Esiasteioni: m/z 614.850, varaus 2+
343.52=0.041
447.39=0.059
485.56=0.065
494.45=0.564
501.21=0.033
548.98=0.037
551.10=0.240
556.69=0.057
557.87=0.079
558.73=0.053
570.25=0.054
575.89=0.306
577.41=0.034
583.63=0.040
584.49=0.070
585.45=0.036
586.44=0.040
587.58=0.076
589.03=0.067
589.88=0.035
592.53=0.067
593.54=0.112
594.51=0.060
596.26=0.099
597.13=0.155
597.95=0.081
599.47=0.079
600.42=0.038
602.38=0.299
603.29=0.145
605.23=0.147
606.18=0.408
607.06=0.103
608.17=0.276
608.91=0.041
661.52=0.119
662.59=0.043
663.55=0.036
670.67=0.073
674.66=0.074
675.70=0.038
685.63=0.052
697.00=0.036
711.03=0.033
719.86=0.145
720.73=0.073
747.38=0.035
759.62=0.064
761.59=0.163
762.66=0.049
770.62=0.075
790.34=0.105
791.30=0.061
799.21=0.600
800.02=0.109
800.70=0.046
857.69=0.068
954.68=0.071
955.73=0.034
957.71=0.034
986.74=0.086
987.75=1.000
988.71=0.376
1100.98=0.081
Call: KLPESSTLTPR
Probability correct: 95%
Close rivals: n/a
PTMs: none
Formula: C53H93N15O18
Calculated monoisotopic mass: 1227.6823 Da
Bond coverage: 6 of 10
Observed mass: 1227.685 Da
Fragment annotation:
343.52=0.041 none
447.39=0.059 none
485.56=0.065 none
494.45=0.564 y9^2
501.21=0.033 none
548.98=0.037 none
551.10=0.240 y10^2
556.69=0.057 none
557.87=0.079 none
558.73=0.053 none
570.25=0.054 none
575.89=0.306 none
577.41=0.034 none
583.63=0.040 none
584.49=0.070 none
585.45=0.036 none
586.44=0.040 none
587.58=0.076 y5
589.03=0.067 none
589.88=0.035 none
592.53=0.067 none
593.54=0.112 none
594.51=0.060 none
596.26=0.099 none
597.13=0.155 none
597.95=0.081 none
599.47=0.079 none
600.42=0.038 none
602.38=0.299 none
603.29=0.145 none
605.23=0.147 none
606.18=0.408 prec-18^2
607.06=0.103 none
608.17=0.276 none
608.91=0.041 none
661.52=0.119 none
662.59=0.043 none
663.55=0.036 none
670.67=0.073 none
674.66=0.074 y6
675.70=0.038 y6+i
685.63=0.052 none
697.00=0.036 none
711.03=0.033 none
719.86=0.145 none
720.73=0.073 none
747.38=0.035 none
759.62=0.064 none
761.59=0.163 y7
762.66=0.049 y7+i
770.62=0.075 none
790.34=0.105 none
791.30=0.061 none
799.21=0.600 none
800.02=0.109 none
800.70=0.046 none
857.69=0.068 none
954.68=0.071 none
955.73=0.034 none
957.71=0.034 b9
986.74=0.086 none
987.75=1.000 y9
988.71=0.376 y9+i
1100.98=0.081 y10

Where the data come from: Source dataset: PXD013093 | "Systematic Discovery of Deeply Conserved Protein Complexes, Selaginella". organism=Selaginella moellendorffii. The sample: run type: fraction series; material: green tissue; extract: native protein extract, size exclusion chromatography; fraction: SEC fraction 26. Proteolytic enzyme: trypsin. Data were collected on Orbitrap Fusion Lumos. Fragment tolerance: 0.5 m/z.